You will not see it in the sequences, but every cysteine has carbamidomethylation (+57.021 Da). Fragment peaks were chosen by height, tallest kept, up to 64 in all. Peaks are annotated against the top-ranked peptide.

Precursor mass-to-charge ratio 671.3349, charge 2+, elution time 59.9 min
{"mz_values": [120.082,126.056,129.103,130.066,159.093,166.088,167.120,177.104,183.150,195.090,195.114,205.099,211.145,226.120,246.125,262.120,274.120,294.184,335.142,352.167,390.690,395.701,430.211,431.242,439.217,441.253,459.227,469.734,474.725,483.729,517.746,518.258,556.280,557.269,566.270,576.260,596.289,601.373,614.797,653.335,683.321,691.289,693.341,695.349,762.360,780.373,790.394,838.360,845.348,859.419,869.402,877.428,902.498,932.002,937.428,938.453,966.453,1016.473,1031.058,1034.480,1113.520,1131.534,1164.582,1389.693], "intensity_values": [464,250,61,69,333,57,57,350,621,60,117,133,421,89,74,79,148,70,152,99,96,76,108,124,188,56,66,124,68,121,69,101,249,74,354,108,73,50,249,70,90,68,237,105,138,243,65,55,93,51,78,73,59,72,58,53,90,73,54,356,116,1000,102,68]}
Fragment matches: 166.088: y1 +F | 352.167: y2 +W | 576.260: y4 +HS | 691.289: y5 +D | 838.360: y6 +F | 937.428: y7 +V | 1034.480: y8 +P | 517.746: y8^2 | 1131.534: y9 +P | 566.270: y9^2 | 614.797: y10^2 +P | 211.145: b2 +IP | 1016.473: y8-H2O | 1113.520: y9-H2O | 557.269: y9-H2O^2 | 183.150: a2 | 167.120: int PP-CO | 195.114: int PP | 246.125: int SW-CO | 274.120: int SW | 294.184: int PPV | 441.253: int PPVF | 459.227: int PVFD | 556.280: int PPVFD | 596.289: int PVFDH | 653.335: int PPPVFD | 683.321: int PVFDHS | 693.341: int PPVFDH | 120.082: immonium F | 159.093: immonium W
Potential peptides:
1. IPPPVFDHSWF	99%
Formula: C68H88N14O15 | Error: -0.1 ppm | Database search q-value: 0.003 | Measured neutral mass: 1340.655 Da | Termini: one end was not made by the enzyme | Residues whose order the peaks leave open: H8-S9

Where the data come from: The peptides come from proteins digested with trypsin. Instrument and fragmentation method: Orbitrap Exploris 480, HCD.